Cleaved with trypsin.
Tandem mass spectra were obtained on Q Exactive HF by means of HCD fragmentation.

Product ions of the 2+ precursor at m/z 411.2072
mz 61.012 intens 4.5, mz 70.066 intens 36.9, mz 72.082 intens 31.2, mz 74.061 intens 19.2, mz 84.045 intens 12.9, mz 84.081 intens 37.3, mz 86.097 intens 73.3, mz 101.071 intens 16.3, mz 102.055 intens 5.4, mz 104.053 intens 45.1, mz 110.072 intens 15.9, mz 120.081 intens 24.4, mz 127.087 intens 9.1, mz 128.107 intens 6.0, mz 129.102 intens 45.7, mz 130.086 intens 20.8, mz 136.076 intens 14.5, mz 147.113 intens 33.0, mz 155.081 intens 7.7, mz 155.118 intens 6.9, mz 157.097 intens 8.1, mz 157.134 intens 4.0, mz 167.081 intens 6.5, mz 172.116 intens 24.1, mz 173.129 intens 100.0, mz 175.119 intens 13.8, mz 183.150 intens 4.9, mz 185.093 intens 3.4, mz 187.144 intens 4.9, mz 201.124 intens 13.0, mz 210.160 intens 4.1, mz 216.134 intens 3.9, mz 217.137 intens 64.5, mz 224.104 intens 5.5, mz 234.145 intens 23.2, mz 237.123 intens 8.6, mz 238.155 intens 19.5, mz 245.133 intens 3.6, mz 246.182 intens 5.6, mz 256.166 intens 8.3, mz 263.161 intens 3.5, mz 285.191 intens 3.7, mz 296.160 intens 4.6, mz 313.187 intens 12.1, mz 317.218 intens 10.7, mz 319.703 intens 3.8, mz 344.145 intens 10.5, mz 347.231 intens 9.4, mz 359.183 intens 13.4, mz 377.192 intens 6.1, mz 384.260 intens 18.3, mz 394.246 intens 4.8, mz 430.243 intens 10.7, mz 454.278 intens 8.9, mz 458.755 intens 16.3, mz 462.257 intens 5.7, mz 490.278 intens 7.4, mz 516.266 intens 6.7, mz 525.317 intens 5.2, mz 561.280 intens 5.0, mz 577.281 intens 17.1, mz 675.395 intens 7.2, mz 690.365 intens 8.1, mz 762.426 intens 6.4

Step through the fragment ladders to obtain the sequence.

The neutral mass of the precursor (m/z 411.2072, 2+) is 820.400 Da.

y series | from C-terminus | start H2O + H+ (19.018):
y1 147.113: +128.095 = K
y2 234.145: +87.032 = S
y3 347.231: +113.086 = L/I
y4 462.257: +115.026 = D
y5 577.281: +115.024 = D
y6 690.365: +113.084 = L/I
MH+ exceeds the last y ion by 131.04, corresponding to M

For the matched peptide, MIDDLSK, the calculated mass is 820.400 Da. Caveat: nothing in these steps tells L from I.

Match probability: 0.99
Fragment assignments: 84.081 = imm(K-NH3), 86.097 = imm(L/I), 104.053 = imm(M), 129.102 = y1-H2O, 130.086 = y1-NH3, 147.113 = y1, 216.134 = y2-H2O, 217.137 = a2, 234.145 = y2, 245.133 = b2, 344.145 = int. IDD, 347.231 = y3, 462.257 = y4, 577.281 = y5, 690.365 = y6